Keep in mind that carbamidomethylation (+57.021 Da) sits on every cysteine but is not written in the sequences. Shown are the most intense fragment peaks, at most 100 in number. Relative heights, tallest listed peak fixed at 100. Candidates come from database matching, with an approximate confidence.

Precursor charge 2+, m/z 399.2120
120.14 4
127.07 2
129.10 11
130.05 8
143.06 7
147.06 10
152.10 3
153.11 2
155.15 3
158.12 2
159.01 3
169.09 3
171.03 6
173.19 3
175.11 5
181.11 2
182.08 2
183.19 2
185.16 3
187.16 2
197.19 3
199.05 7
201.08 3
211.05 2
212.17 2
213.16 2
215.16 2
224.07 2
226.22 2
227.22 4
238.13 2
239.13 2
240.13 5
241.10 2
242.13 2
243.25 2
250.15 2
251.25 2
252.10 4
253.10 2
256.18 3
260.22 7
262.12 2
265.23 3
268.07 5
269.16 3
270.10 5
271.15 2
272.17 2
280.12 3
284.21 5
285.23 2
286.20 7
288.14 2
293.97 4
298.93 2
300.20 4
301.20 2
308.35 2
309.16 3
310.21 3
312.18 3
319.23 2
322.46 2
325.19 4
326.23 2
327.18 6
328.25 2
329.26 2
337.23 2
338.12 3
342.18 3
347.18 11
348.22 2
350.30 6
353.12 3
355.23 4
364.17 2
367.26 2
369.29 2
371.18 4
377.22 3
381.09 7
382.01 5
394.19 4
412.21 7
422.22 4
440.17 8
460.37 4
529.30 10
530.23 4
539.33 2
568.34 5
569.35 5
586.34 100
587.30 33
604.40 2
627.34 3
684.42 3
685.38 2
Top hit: LGS[Phospho]LSLK, 0.98
PTMs: phosphorylation on S3
Theoretical neutral mass: 796.4096 Da
Error: -0.2 ppm
Explained intensity: 47%
Backbone bonds with an ion: 5 of 6
Precursor neutral mass: 796.409 Da
Stretches of unproven order: L1-G2
Ions assigned: 147.06: y1, 260.22: y2, 347.18: y3, 460.37: y4, 627.34: y5, 171.03: b2, 338.12: b3, 129.10: y1-H2O, 529.30: y5-H3PO4, 586.34: y6-H3PO4, 240.13: b3-H3PO4, 353.12: b4-H3PO4, 440.17: b5-H3PO4, 143.06: a2, 530.23: y5-H3PO4 isotope, 587.30: y6-H3PO4 isotope

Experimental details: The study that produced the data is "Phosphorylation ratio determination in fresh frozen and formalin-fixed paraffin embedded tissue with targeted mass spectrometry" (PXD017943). The sample was obtained from Homo sapiens. Experimental condition: material: fresh frozen brain tissue; clinical group: normal brain. MS instrument: Orbitrap Fusion Lumos. Fragment m/z values are accurate only to about 0.5.